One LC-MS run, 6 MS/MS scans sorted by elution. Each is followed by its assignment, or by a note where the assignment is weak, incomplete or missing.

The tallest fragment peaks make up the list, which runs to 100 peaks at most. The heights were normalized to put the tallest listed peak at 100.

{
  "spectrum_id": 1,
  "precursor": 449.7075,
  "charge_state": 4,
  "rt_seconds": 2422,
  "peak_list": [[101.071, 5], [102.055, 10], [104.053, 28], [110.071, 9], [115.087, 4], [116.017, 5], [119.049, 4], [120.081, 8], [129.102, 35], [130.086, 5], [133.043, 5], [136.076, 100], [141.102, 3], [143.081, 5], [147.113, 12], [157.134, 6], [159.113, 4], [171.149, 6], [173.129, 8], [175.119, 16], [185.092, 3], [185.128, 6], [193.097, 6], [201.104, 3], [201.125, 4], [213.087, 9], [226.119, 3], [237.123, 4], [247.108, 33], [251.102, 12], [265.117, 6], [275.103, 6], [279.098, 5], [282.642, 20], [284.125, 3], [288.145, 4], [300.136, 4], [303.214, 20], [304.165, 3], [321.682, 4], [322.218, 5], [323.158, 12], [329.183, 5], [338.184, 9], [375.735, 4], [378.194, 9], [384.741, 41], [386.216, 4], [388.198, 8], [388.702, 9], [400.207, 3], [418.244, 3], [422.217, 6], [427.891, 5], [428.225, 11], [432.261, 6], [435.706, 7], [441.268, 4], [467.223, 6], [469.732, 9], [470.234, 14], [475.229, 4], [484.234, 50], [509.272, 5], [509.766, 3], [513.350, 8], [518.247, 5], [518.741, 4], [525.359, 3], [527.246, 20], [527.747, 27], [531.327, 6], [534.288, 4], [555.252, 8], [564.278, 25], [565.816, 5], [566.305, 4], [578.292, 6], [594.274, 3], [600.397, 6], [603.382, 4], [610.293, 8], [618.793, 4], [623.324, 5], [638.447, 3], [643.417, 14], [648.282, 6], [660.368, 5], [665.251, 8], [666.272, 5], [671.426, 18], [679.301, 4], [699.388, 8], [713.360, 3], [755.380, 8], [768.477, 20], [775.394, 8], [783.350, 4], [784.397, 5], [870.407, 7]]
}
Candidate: LATYC[Carbamidomethyl]GYPDAEHDKR
How sure: confident
Formula: C77H114N22O26S
Peak annotations: y1+ 175.12, y2+ 303.21, y3+ 418.24, y6+ 755.38, y6++ 378.19, y7+ 870.41, y7++ 435.71, y8++ 484.23, y8+++ 323.16, y10++ 594.27, b2+ 185.13, y8-H2O++ 475.23, b6-H2O+ 648.28, a2+ 157.13, internal PDA 284.13, internal PDAEHD 665.25, immonium E 102.06, immonium H 110.07, immonium C(cam) 133.04, immonium Y 136.08

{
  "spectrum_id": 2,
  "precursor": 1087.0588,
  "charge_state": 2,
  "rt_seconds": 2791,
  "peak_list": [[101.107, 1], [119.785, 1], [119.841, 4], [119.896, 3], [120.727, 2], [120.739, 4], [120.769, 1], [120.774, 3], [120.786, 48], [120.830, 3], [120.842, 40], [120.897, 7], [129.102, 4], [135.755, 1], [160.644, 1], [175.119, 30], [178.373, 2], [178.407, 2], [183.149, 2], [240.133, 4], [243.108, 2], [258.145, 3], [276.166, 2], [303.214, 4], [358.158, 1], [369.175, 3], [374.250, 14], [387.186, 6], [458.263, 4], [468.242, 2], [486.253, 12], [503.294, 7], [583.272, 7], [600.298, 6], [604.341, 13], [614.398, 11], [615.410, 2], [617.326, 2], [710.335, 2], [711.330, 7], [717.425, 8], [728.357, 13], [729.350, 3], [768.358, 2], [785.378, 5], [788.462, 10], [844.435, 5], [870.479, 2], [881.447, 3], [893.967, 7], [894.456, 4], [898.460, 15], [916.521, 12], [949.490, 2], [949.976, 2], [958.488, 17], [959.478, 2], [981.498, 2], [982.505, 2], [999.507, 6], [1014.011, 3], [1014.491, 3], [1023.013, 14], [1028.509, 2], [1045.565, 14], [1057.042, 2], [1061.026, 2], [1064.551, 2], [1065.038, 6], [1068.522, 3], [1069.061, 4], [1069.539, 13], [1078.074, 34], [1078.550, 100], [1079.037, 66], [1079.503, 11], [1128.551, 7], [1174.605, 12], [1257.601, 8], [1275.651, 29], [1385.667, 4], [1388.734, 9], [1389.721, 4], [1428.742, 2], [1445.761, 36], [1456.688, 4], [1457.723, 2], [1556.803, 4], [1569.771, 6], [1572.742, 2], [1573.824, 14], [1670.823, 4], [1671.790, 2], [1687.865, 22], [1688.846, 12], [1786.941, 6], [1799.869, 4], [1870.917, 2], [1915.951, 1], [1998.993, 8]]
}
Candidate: KEEVNQGLTEEQALTEAKR
How sure: confident
Formula: C90H153N27O35
Peak annotations: y1+ 175.12, y2+ 303.21, y3+ 374.25, y4+ 503.29, y5+ 604.34, y6+ 717.43, y7+ 788.46, y8+ 916.52, y9+ 1045.57, y10+ 1174.61, y11+ 1275.65, y12+ 1388.73, y13+ 1445.76, y14+ 1573.82, y15+ 1687.87, y15++ 844.44, y16+ 1786.94, y16++ 893.97, y17+ 1915.95, y17++ 958.49, y18++ 1023.01, b2+ 258.15, b3+ 387.19, b4+ 486.25, b5+ 600.30, b6+ 728.36, b7+ 785.38, b8+ 898.46, b9+ 999.51, b10+ 1128.55, b11+ 1257.60, b12+ 1385.67, b13+ 1456.69, b14+ 1569.77, b15+ 1670.82, b16+ 1799.87, b17+ 1870.92, b18+ 1998.99, y13-NH3+ 1428.74, y14-NH3+ 1556.80, y17-H2O++ 949.49, y17-NH3++ 949.98, y18-H2O++ 1014.01, y18-NH3++ 1014.49, b2-H2O+ 240.13, b3-H2O+ 369.18, b4-H2O+ 468.24, b5-NH3+ 583.27, b6-NH3+ 711.33, b7-NH3+ 768.36, b8-NH3+ 881.45, b9-H2O+ 981.50, a1+ 101.11, a4+ 458.26, prec-NH3++ 1078.55, internal NQ 243.11, internal EEV 358.16, b9-H2O+ iso1 982.51

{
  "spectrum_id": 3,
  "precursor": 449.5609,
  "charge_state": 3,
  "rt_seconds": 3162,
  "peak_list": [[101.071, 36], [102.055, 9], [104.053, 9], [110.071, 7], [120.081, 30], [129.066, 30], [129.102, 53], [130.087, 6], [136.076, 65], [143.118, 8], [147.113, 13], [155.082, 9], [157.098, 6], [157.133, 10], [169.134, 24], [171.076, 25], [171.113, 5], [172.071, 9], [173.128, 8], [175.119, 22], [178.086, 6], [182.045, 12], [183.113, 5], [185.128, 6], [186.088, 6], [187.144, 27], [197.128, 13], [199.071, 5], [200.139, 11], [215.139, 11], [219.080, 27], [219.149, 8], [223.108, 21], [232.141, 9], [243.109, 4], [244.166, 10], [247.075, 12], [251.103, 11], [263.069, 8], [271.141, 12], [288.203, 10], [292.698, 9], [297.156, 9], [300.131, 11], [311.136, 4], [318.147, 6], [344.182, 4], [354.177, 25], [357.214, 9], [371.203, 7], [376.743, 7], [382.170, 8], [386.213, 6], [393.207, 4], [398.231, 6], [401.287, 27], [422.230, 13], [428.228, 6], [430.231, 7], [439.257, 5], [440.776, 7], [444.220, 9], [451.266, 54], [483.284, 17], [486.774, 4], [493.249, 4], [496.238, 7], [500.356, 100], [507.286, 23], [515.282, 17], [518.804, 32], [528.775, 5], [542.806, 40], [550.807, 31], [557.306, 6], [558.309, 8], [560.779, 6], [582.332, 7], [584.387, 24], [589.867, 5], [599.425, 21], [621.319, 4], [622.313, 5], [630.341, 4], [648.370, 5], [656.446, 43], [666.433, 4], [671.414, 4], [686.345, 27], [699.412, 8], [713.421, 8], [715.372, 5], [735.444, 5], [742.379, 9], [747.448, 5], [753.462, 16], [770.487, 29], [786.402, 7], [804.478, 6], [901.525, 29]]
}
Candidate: DM[Oxidation]AGIGRPGMLGR
How sure: leaning
Alternative assignments: DMAGIGRPGM[Oxidation]LGR, doubtful
Peak annotations under the best match: y1+ 175.12, y2+ 232.14, y6+ 630.34, y8++ 422.23, y10++ 507.29, y11++ 542.81, b2+ 263.07, b2-CH4SO+ 199.07, prec-CH4SO+++ 428.23, immonium M 104.05
Another precursor seems to contribute: GANGVVLIR [z=2] - b2+ 129.07, b3+ 243.11, y2+ 288.20, b4+ 300.13, y3+ 401.29, y4+ 500.36, y5+ 599.43, y6+ 656.45, y7+ 770.49

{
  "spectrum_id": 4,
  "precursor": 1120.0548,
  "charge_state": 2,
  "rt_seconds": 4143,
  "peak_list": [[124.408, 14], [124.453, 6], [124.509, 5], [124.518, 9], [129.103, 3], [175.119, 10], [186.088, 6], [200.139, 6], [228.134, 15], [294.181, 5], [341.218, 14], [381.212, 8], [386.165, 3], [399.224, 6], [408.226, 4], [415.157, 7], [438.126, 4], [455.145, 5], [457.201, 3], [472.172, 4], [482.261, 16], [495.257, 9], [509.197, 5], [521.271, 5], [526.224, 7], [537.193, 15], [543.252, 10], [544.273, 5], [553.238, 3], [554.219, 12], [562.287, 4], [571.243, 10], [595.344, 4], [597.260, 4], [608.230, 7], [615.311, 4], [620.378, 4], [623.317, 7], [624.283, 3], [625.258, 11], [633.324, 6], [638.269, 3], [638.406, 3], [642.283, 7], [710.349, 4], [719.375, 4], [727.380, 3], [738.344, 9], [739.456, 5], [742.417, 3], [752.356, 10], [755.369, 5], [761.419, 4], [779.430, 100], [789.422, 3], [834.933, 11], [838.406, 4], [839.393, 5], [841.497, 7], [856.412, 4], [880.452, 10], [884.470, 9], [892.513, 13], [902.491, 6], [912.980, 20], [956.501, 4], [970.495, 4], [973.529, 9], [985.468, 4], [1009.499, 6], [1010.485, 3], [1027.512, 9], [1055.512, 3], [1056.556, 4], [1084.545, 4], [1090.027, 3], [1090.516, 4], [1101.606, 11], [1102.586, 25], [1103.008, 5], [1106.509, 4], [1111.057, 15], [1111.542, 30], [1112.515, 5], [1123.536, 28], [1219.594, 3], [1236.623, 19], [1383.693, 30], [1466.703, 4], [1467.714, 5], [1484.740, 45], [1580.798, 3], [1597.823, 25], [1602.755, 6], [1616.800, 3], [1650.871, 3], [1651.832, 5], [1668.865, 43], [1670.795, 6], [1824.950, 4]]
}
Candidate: ANNDGVALTFINEKEQSNFK
How sure: confident
Formula: C97H151N27O34
Peak annotations: y2+ 294.18, y3+ 408.23, y4+ 495.26, y5+ 623.32, y6+ 752.36, y7+ 880.45, y8+ 1009.50, y9+ 1123.54, y10+ 1236.62, y11+ 1383.69, y12+ 1484.74, y13+ 1597.82, y14+ 1668.87, y14++ 834.93, y15++ 884.47, y16+ 1824.95, y16++ 912.98, y17++ 970.50, y18++ 1027.51, y19++ 1084.55, b2+ 186.09, b4+ 415.16, b6+ 571.24, b7+ 642.28, b8+ 755.37, b9+ 856.41, b15+ 1616.80, y1-H2O+ 129.10, y9-NH3+ 1106.51, y10-NH3+ 1219.59, y12-NH3+ 1467.71, y13-NH3+ 1580.80, y14-NH3+ 1651.83, b6-H2O+ 553.24, b6-NH3+ 554.22, b7-NH3+ 625.26, b8-NH3+ 738.34, b9-H2O+ 838.41, b9-NH3+ 839.39, b10-H2O+ 985.47, a6+ 543.25, a8+ 727.38, prec-H2O++ 1111.06, prec-NH3++ 1111.54, internal IN-CO 200.14, internal IN 228.13, internal GVAL 341.22, internal NDGV 386.17

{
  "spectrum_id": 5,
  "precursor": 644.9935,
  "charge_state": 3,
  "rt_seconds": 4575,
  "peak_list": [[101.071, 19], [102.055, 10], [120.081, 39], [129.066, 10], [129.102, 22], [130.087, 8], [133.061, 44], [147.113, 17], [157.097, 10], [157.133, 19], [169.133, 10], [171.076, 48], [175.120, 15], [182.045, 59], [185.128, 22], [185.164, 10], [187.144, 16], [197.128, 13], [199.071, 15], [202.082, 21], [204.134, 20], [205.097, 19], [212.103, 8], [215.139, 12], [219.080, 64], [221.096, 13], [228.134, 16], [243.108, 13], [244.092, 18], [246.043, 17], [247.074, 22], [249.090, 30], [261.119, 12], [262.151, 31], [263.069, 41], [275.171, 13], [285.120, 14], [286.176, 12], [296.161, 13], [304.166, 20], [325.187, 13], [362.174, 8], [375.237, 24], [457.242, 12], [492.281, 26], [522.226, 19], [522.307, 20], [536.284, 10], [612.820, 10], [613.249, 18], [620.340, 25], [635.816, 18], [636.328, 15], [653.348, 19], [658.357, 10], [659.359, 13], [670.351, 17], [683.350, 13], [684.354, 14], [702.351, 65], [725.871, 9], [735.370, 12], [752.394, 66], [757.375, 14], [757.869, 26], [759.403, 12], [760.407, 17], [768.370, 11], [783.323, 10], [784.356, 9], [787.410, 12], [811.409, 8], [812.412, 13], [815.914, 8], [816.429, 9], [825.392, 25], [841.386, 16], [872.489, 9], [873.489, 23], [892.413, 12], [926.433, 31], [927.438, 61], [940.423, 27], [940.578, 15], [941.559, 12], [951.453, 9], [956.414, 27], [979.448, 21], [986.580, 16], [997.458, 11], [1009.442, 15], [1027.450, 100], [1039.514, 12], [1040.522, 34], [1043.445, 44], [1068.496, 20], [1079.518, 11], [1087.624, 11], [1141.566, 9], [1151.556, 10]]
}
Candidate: AITPADNNEAAIPPTPVQN
How sure: fairly confident
Formula: C83H133N23O30
Peak annotations: y1+ 133.06, y2+ 261.12, y4+ 457.24, y7+ 752.39, b2+ 185.13, b3+ 286.18, b10+ 997.46, b11+ 1068.50, y2-H2O+ 243.11, y2-NH3+ 244.09, y7-NH3+ 735.37, b10-H2O+ 979.45, a2+ 157.13, immonium Q 101.07, immonium E 102.06
Another precursor seems to contribute: M[Oxidation]TIDQFNFAGK [z=2] - y1+ 147.11, y2+ 204.13, b2+ 249.09, y3+ 275.17, b3+ 362.17, y5+ 536.28, y6+ 683.35, y7+ 811.41, y8+ 926.43, y9+ 1039.51

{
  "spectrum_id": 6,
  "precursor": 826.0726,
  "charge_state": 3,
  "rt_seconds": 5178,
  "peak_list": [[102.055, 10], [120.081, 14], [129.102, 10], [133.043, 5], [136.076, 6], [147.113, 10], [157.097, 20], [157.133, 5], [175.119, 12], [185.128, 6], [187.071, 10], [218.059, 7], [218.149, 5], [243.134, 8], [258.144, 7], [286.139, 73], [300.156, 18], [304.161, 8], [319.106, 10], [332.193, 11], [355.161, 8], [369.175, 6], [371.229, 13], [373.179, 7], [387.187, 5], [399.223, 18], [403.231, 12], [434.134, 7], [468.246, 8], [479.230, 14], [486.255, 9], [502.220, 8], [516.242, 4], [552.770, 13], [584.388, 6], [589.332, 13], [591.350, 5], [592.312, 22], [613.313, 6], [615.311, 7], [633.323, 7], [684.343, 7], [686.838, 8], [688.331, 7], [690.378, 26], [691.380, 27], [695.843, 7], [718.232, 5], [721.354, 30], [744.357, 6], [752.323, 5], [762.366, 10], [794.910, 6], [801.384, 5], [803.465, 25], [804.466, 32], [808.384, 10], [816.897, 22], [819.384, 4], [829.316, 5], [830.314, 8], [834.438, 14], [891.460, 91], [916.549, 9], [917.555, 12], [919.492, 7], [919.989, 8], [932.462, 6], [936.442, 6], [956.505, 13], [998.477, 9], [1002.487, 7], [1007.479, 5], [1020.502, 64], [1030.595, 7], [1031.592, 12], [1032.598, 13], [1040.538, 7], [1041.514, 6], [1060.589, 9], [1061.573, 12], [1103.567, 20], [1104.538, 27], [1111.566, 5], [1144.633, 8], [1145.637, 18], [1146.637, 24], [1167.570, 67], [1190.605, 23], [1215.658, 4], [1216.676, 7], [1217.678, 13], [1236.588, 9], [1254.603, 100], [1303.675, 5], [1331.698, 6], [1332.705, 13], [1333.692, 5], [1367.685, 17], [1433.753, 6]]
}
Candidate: LAASKEDPEGINFPAALEAM[Oxidation]GSNK
How sure: fairly confident
Formula: C106H170N28O38S
Peak annotations: y1+ 147.11, y7+ 752.32, y9+ 936.44, y10+ 1007.48, y11+ 1104.54, y11++ 552.77, b2+ 185.13, b10+ 998.48, b11+ 1111.57, b12++ 613.31, b13++ 686.84, y1-H2O+ 129.10, y11-CH4SO+ 1040.54, b15-NH3++ 762.37, a2+ 157.13, immonium E 102.06, immonium F 120.08
Another precursor seems to contribute: VGELSFEGLELM[Oxidation]NAK [z=2] - b2+ 157.10, y2+ 218.15, b3+ 286.14, y3+ 332.19, b4+ 399.22, y4+ 479.23, b5+ 486.26, y5+ 592.31, b6+ 633.32, y6+ 721.35, b8+ 819.38, y7+ 834.44, y8+ 891.46, y9+ 1020.50, y10+ 1167.57, y11+ 1254.60, y12+ 1367.69

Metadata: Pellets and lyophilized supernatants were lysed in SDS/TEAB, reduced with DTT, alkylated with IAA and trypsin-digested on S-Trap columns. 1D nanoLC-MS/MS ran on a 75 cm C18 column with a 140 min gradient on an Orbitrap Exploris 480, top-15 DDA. Proteolysis was carried out with trypsin. Acquisition: HCD on Orbitrap Exploris 480.